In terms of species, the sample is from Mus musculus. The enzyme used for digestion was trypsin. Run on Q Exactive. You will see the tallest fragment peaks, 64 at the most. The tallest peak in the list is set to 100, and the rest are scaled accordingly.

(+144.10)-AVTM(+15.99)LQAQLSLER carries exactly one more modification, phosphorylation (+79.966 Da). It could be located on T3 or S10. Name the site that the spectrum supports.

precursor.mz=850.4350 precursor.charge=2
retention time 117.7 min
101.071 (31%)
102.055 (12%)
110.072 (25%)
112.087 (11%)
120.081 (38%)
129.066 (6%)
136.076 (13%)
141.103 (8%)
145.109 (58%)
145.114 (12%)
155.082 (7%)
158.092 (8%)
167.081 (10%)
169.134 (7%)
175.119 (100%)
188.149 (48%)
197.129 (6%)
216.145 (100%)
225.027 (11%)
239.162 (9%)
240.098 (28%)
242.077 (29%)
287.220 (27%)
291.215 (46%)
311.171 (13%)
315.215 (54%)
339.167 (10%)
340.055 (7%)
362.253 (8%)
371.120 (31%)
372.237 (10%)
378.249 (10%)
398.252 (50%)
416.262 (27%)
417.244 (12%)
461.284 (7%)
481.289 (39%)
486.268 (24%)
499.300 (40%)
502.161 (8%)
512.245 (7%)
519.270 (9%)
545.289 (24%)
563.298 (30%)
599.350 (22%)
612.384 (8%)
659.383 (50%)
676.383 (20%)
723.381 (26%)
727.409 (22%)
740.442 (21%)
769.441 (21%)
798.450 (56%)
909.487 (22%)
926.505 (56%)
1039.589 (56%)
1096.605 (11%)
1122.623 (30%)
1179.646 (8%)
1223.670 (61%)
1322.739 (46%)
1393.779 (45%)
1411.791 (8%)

Supporting ion data: b3+ at 416.262, b4+ at 563.298 and b5+ at 676.383. Fit: S10, not T3. The modification is placed on S10, which gives (+144.10)-AVTM(+15.99)LQAQLS(+79.97)LER.

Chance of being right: 0.99
Explained peaks:
  101.071 Imm-Q
  102.055 Imm-E
  112.087 Imm-R-NH3
  145.109 cleaved tag
  158.092 y1-NH3+
  175.119 y1+
  188.149 a1+
  216.145 b1+
  287.220 a2+
  315.215 b2+
  398.252 b3-H2O+
  416.262 b3+
  417.244 y3+
  486.268 y4-H3PO4+
  499.300 b4-CH4SO+
  545.289 b4-H2O+
  563.298 b4+
  599.350 y5-H3PO4+
  612.384 b5-CH4SO+
  676.383 b5+
  727.409 y6-H3PO4+
  740.442 b6-CH4SO+
  798.450 y7-H3PO4+
  926.505 y8-H3PO4+
  1039.589 y9-H3PO4+